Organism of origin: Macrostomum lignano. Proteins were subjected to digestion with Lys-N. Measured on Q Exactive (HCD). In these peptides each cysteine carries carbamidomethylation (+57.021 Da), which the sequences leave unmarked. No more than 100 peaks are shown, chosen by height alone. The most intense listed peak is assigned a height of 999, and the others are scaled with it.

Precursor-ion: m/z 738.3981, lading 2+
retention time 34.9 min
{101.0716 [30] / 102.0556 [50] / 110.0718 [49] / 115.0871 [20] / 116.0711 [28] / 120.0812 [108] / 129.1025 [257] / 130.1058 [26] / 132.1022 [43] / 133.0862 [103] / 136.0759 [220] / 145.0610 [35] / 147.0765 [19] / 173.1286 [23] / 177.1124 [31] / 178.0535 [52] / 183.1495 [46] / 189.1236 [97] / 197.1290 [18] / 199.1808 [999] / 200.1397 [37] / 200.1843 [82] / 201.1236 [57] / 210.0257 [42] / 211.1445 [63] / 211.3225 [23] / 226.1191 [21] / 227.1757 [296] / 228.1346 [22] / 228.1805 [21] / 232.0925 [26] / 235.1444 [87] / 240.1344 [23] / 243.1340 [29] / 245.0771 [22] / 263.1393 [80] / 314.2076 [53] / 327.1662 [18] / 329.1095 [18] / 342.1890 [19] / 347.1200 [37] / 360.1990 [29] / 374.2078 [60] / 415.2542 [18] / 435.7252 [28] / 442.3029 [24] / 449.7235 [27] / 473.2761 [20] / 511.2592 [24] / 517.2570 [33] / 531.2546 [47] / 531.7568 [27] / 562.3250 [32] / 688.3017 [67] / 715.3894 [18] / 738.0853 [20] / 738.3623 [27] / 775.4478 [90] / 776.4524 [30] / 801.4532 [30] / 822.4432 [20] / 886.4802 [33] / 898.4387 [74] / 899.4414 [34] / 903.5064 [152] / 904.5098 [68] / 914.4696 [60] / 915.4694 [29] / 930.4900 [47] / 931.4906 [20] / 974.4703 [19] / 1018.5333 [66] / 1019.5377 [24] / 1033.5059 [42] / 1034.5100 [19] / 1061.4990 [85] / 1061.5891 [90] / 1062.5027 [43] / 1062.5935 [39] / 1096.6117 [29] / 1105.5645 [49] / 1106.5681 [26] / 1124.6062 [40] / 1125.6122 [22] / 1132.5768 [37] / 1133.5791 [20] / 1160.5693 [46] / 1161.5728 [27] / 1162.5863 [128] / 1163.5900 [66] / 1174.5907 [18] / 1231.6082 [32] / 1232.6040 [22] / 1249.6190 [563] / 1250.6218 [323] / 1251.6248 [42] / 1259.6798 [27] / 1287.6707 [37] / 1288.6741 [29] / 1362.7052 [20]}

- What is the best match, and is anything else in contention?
    LISGSDQGRPLYVA [confident, 99%]

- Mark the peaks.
  101.0716 (immonium Q), 136.0759 (immonium Y), 145.0610 (internal-SG), 173.1286 (internal-IS-CO), 183.1495 (internal-PL-CO), 189.1236 (y2), 199.1808 (a2), 200.1843 (a2 iso1), 201.1236 (internal-IS), 211.1445 (internal-PL), 227.1757 (b2), 228.1805 (b2 iso1), 232.0925 (internal-SGS), 235.1444 (internal-YV-CO), 263.1393 (internal-YV), 314.2076 (b3), 342.1890 (internal-QGR), 347.1200 (internal-SGSD), 374.2078 (internal-PLY), 473.2761 (internal-PLYV), 562.3250 (y5), 775.4478 (y7), 776.4524 (y7 iso1), 886.4802 (y8-NH3), 903.5064 (y8), 904.5098 (y8 iso1), 914.4696 (b9), 915.4694 (b9 iso1), 1018.5333 (y9), 1019.5377 (y9 iso1), 1096.6117 (a11), 1105.5645 (y10), 1106.5681 (y10 iso1), 1124.6062 (b11), 1125.6122 (b11 iso1), 1162.5863 (y11), 1163.5900 (y11 iso1), 1231.6082 (y12-H2O), 1232.6040 (y12-H2O iso1), 1249.6190 (y12), 1250.6218 (y12 iso1), 1251.6248 (y12 iso2), 1259.6798 (a12), 1287.6707 (b12), 1288.6741 (b12 iso1), 1362.7052 (y13)

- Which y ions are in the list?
  y2, y5, y7, y8, y9, y10, y11, y12 and y13.